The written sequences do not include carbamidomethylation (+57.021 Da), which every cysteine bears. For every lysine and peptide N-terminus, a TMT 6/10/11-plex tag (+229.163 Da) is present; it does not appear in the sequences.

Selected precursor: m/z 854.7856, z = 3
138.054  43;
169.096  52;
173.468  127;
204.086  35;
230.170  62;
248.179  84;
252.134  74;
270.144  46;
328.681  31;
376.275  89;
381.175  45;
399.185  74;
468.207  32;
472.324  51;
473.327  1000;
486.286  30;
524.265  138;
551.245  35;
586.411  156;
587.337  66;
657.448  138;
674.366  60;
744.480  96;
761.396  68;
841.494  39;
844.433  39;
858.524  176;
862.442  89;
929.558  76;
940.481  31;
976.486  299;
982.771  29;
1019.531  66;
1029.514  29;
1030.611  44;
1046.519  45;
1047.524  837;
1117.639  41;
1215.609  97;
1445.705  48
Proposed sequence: ANATSSTNAPATESTANSALPK (0.99)
Modified residues: only the fixed ones
Mass error: +0.4 ppm
Intensity explained: 84%
Cleavages seen: 17 of 21
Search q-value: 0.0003
Protein's organism: Chaetomium thermophilum
Precursor neutral mass: 2561.335 Da
Ion assignments:
138.054  43 "n/a";
169.096  52 "int. AP";
173.468  127 "n/a";
204.086  35 "n/a";
230.170  62 "whole tag";
248.179  84 "n/a";
252.134  74 "int. PAT-18";
270.144  46 "int. PAT";
328.681  31 "n/a";
376.275  89 "y1";
381.175  45 "n/a";
399.185  74 "int. PATE";
468.207  32 "n/a";
472.324  51 "n/a";
473.327  1000 "y2";
486.286  30 "b3";
524.265  138 "n/a";
551.245  35 "n/a";
586.411  156 "y3";
587.337  66 "b4";
657.448  138 "y4";
674.366  60 "b5";
744.480  96 "y5";
761.396  68 "b6";
841.494  39 "y6-17";
844.433  39 "b7-18";
858.524  176 "y6";
862.442  89 "b7";
929.558  76 "y7";
940.481  31 "n/a";
976.486  299 "b8";
982.771  29 "n/a";
1019.531  66 "a9";
1029.514  29 "b9-18";
1030.611  44 "y8";
1046.519  45 "n/a";
1047.524  837 "b9";
1117.639  41 "y9";
1215.609  97 "b11";
1445.705  48 "b13"

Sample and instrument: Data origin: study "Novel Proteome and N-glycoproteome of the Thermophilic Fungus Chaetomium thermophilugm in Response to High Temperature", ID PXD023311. organism=Thermochaetoides thermophila. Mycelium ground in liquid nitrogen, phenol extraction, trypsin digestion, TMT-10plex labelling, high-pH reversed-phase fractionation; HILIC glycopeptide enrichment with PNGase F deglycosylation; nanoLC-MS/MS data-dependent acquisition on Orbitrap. The sample: strain: CGMCC 3.17990; material: mycelium; medium: CCM medium; time: 3 days growth; temperature: 30, 50 and 55 °C mixed in one TMT set; fraction: 18. The enzyme used for digestion was trypsin. MS2 spectra: HCD, acquired on Q Exactive Plus.